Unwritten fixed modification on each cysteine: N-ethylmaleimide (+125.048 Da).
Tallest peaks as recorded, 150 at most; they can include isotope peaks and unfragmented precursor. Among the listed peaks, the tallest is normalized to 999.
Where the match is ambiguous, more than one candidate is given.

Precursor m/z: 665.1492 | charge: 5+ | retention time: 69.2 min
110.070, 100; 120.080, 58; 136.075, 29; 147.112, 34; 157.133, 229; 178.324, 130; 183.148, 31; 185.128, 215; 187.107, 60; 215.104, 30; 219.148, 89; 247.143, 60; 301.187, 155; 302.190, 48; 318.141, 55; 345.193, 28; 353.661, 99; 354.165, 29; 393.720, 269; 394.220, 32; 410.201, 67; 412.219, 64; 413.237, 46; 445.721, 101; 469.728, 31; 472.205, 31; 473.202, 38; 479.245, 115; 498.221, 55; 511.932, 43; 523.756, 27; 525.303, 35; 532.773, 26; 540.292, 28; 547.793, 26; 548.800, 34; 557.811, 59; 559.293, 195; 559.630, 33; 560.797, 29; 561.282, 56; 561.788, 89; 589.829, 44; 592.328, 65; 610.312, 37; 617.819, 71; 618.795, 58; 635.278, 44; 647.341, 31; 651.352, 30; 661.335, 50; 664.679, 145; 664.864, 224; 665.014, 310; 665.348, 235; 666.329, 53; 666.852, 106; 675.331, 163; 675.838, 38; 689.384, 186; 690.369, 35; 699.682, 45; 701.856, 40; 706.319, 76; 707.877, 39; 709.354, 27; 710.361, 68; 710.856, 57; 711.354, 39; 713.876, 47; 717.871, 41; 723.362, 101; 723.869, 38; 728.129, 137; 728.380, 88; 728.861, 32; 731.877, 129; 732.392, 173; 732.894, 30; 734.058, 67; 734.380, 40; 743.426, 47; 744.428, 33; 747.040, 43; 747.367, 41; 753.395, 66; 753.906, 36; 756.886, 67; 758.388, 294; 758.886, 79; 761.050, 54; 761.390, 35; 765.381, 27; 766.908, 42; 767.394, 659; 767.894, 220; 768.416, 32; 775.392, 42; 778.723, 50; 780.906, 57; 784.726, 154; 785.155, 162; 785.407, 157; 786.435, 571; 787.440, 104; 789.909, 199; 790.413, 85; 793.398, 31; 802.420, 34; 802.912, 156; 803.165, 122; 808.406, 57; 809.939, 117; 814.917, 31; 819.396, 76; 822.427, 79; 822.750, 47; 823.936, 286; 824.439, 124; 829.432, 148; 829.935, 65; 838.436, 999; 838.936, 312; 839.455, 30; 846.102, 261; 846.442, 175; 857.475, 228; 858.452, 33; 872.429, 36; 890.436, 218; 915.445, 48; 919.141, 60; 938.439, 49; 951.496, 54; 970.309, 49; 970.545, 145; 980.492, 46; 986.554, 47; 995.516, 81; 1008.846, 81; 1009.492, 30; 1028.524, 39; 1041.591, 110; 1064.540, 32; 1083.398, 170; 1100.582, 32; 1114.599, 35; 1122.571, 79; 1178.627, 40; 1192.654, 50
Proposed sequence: LALDGPPHSPHPLSNLPN[+0.9840]GLDHALAPPLSSGTK (98%)
Elemental formula: C148H233N41O46; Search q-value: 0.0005; Observed mass: 3320.710 Da; Residues whose order the peaks leave open: L1-A2, P7-H11, S14-N15, G19-L20, S29-T32
Peak identities: y17++ at 838.436; b15++ at 767.394; y8 at 786.435; y17++ isotope at 838.936; b15-H2O++ at 758.388; b16++ at 823.936; y8++ at 393.720; b25+++ at 846.102; a2 at 157.133; y9 at 857.475; b15++ isotope at 767.894; b2 at 185.128; y16++ at 789.909; y17+++ at 559.293; y7 at 689.384; b25+++ isotope at 846.442; y15++ at 732.392; b23+++ at 784.726; y17-H2O++ at 829.432; y10 at 970.545; b16++ isotope at 824.439; y5 at 479.245; y11 at 1041.591; b13++ at 666.852; y8 isotope at 787.440; Imm-H at 110.070; b11++ at 561.788; y16++ isotope at 790.413; y20++ at 995.516; y30+++ at 1008.846; b11 at 1122.571; b15-H2O++ isotope at 758.886; b24+++ at 822.427; y22+++ at 734.058; y17-H2O++ isotope at 829.935; y6 at 592.328; int(PLSN) at 412.219; y27+++ at 919.141; y16-H2O++ at 780.906; int(PN[+0.9840]GLD) at 498.221; b22+++ at 761.050; y28+++ at 951.496; b4 at 413.237; int(PN[+0.9840]GLDH) at 635.278; y12++ at 589.829; b15+++ at 511.932; b12++ at 610.312; b22+++ isotope at 761.390; int(PLSNL) at 525.303; y1 at 147.112; y17+++ isotope at 559.630; y8-H2O at 768.416; y22++ at 1100.582; y8++ isotope at 394.220; y13++ at 647.341; y15++ isotope at 732.894; y9-H2O at 839.455; y7++ at 345.193

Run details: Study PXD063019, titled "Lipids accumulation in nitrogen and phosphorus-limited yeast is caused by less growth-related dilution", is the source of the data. Species in the dataset: Yarrowia lipolytica and Rhodotorula toruloides. Conditions of this sample: strain: IFO0880; material: cells; method: label-free data-dependent acquisition, Orbitrap Fusion Lumos. Cleaved with trypsin. Tandem mass spectra were obtained by HCD.